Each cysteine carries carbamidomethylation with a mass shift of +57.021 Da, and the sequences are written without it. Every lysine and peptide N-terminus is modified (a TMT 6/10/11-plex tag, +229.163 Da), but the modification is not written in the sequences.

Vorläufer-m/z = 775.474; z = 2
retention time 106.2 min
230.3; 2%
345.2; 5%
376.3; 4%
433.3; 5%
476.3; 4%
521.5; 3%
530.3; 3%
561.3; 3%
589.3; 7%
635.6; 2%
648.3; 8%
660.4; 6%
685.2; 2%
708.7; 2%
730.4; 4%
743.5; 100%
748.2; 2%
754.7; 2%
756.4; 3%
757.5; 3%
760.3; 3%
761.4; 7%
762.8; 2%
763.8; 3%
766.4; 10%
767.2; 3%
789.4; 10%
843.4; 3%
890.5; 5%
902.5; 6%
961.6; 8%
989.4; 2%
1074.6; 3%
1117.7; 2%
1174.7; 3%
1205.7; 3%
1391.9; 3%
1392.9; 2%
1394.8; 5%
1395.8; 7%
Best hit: ATQLLM[Oxidation]LSAK (prob. 0.55)
What each peak is: 376.3 [y1+], 530.3 [b3+], 756.4 [b5+], 766.4 [precursor-H2O++], 890.5 [y6-NH3+], 1174.7 [b9+]

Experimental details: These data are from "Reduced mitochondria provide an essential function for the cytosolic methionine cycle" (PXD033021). The sample originates from Paratrimastix pyriformis. Conditions of this sample: material: cells; tmt channels: differential centrifugation subcellular fractions (LOPIT). The protease here was trypsin. Instrument used: Orbitrap Fusion. Fragmentation used: CID. MS2 resolution: low (0.5 m/z tolerance).